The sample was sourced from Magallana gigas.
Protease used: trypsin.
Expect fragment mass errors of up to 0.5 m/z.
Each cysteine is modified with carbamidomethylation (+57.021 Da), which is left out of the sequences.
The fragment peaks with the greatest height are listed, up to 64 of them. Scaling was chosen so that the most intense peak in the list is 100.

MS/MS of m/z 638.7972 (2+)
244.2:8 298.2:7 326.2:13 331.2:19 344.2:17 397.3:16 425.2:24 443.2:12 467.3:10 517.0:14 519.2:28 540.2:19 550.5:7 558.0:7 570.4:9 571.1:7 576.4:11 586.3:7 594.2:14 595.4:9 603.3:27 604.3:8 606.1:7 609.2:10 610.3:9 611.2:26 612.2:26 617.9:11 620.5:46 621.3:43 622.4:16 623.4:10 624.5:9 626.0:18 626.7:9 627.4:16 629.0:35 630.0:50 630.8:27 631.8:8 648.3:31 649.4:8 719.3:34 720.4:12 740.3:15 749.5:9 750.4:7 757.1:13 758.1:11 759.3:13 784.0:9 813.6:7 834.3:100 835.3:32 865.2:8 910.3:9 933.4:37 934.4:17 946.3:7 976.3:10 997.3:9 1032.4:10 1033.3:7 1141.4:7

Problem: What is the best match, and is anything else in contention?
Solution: EDVVDAETSSPK
Assignment confidence: 99%

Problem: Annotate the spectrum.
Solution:
m/z 244.2: y2
m/z 326.2: b3-18
m/z 331.2: y3
m/z 344.2: b3
m/z 425.2: b4-18
m/z 443.2: b4
m/z 467.3: y9^2
m/z 517.0: y10^2
m/z 519.2: y5
m/z 540.2: b5-18
m/z 611.2: b6-18
m/z 630.0: parent-18^2
m/z 648.3: y6
m/z 649.4: y6 13C
m/z 719.3: y7
m/z 720.4: y7 13C
m/z 740.3: b7-18
m/z 834.3: y8
m/z 835.3: y8 13C
m/z 933.4: y9
m/z 934.4: y9 13C
m/z 946.3: b9
m/z 1032.4: y10

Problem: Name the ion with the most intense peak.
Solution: The peak at m/z 834.3 is the ion y8, which here means the last 8 residues (DAETSSPK), charge 1+.